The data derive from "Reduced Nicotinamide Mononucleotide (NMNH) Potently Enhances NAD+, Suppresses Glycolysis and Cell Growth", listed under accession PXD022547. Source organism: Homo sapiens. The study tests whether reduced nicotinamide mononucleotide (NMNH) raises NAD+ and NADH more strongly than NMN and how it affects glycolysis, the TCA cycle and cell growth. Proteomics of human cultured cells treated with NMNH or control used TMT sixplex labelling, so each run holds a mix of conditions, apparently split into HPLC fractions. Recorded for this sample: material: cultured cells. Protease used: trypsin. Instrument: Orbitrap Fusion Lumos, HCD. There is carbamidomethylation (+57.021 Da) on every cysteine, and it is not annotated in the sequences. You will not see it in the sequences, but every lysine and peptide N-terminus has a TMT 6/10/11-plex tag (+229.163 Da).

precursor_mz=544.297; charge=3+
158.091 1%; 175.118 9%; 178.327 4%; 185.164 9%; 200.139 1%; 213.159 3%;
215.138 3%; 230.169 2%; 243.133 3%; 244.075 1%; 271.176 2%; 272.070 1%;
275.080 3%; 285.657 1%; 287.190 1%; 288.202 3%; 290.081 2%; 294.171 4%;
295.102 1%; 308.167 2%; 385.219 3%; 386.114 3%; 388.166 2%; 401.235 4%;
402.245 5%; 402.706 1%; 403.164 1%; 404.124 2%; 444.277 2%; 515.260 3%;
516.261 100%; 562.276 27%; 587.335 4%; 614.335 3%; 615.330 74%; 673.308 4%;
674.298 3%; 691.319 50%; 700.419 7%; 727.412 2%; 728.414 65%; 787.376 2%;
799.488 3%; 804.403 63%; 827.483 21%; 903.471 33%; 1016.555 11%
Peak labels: 175.12 (y1 +R); 288.20 (y2 +L); 402.25 (y3 +N); 562.28 (y4 +C); 691.32 (y5 +E); 804.40 (y6 +I); 402.71 (y6++); 903.47 (y7 +V); 1016.56 (y8 +L); 287.19 (b1 +G); 401.24 (b2 +N); 516.26 (b3 +D); 615.33 (b4 +V); 728.41 (b5 +L); 827.48 (b6 +V); 158.09 (y1-NH3); 271.18 (y2-NH3); 385.22 (y3-NH3); 673.31 (y5-H2O); 674.30 (y5-NH3); 787.38 (y6-NH3); 587.34 (a4); 700.42 (a5); 799.49 (a6); 185.16 (int VL-CO); 213.16 (int VL); 215.14 (int IE-CO); 243.13 (int IE); 272.07 (int EC-H2O); 275.08 (int CN); 290.08 (int EC); 386.11 (int ECN-H2O); 388.17 (int CNL); 403.16 (int IEC); 404.12 (int ECN); 230.17 (cleaved tag)
Likeliest peptide: GNDVLVIECNLR
Assignment confidence: 99%
Modifications: only the fixed ones
Explained intensity: 96%
Bond coverage: 11 of 11
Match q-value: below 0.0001
Source protein: Carbamoyl-phosphate synthase [ammonia], mitochondrial (CPS1, P31327)
Position in protein: 1248-1259
Observed mass: 1629.869 Da
Residues whose order the peaks leave open: none